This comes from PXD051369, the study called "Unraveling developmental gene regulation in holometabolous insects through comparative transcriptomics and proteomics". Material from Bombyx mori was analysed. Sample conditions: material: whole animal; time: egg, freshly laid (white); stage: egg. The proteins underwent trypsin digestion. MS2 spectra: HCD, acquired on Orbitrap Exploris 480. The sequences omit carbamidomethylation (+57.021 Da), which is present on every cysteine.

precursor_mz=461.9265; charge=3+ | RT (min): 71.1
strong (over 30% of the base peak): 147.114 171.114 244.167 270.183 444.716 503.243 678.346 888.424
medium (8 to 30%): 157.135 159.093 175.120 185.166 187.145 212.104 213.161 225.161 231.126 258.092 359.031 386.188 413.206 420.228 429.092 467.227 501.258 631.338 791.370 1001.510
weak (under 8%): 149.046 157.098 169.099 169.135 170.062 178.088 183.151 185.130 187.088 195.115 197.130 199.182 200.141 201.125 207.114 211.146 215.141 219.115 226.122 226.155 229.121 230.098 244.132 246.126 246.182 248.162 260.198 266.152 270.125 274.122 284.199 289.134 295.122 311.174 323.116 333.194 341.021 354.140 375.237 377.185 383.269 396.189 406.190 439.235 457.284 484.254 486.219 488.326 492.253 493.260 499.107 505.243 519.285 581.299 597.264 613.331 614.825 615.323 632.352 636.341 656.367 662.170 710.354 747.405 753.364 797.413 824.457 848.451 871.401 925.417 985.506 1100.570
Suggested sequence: IGIVLPCKPACR (confidence 99%)
PTMs: only the fixed ones
Calculated monoisotopic mass: 1382.7526 Da
Mass error: +3.6 ppm
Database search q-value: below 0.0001
Observed mass: 1382.758 Da
Order not shown by the fragments: I1-G2, A10-C11
Matched peaks: 888.424 is y_7, 444.716 is y_7²⁺, 503.243 is y_4, 270.183 is int(GIV), 171.114 is b_2, 175.120 is y_1, 631.338 is y_5, 791.370 is y_6, 1001.510 is y_8, 501.258 is y_8²⁺, 386.188 is int(PCK), 396.189 is y_6²⁺, 284.199 is b_3, 871.401 is y_7-NH3, 383.269 is b_4, 486.219 is y_4-NH3, 1100.570 is y_9, 406.190 is y_3